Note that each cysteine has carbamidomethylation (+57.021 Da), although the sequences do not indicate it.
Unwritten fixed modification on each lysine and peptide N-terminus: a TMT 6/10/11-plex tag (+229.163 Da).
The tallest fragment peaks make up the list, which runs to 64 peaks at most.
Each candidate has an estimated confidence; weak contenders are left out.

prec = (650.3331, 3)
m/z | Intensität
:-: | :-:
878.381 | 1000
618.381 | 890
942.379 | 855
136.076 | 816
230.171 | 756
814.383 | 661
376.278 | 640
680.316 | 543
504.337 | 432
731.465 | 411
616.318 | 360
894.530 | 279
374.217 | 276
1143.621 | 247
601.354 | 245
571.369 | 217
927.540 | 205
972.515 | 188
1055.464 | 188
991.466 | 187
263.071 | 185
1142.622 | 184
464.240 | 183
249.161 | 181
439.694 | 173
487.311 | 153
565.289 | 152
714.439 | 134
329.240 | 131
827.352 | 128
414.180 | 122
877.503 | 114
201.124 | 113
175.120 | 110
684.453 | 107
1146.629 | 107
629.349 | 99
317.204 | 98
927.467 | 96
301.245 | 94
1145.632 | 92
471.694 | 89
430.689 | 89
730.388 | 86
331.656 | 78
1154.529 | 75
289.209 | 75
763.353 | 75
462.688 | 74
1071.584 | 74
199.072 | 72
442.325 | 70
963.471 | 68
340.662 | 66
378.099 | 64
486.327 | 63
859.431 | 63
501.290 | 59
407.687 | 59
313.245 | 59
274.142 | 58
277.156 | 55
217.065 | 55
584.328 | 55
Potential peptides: {"SM[+15.9949]TDM[+15.9949]DIYLNQK": "confident"}
Chemical formula: C77[13C]8H139N17[15N]2O28S2; Precursor error: +4.5 ppm; Explained intensity: 68%; Backbone bonds with an ion: 11 of 11; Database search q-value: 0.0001; From protein: ABC transporter substrate-binding protein (Dhaf_4553, B8FWQ6); Residues whose order the peaks leave open: none
Fragment annotation:
136.076: imm Y
230.171: cleaved tag
249.161: internal IY-CO
263.071: internal DM[+15.9949]
277.156: internal IY
289.209: a1+
317.204: b1+
376.278: y1+
378.099: internal DM[+15.9949]D
464.240: b2+
486.327: y2-H2O+
487.311: y2-NH3+
501.290: b3-CH4SO+
504.337: y2+
565.289: b3+
601.354: y3-NH3+
616.318: b4-CH4SO+
618.381: y3+
680.316: b4+
714.439: y4-NH3+
731.465: y4+
763.353: b5-CH4SO+
827.352: b5+
877.503: y5-NH3+
878.381: b6-CH4SO+
894.530: y5+
942.379: b6+
991.466: b7-CH4SO+
1055.464: b7+
1154.529: b8-CH4SO+

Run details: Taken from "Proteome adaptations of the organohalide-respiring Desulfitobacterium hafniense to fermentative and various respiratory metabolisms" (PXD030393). organism=Desulfitobacterium hafniense DCB-2. Conditions of this sample: strain: DCB-2; material: cells; extract: OFF-Gel peptide fraction; fraction: 01. For digestion, trypsin was used. Instrument = Orbitrap Fusion Lumos; fragmentation = HCD.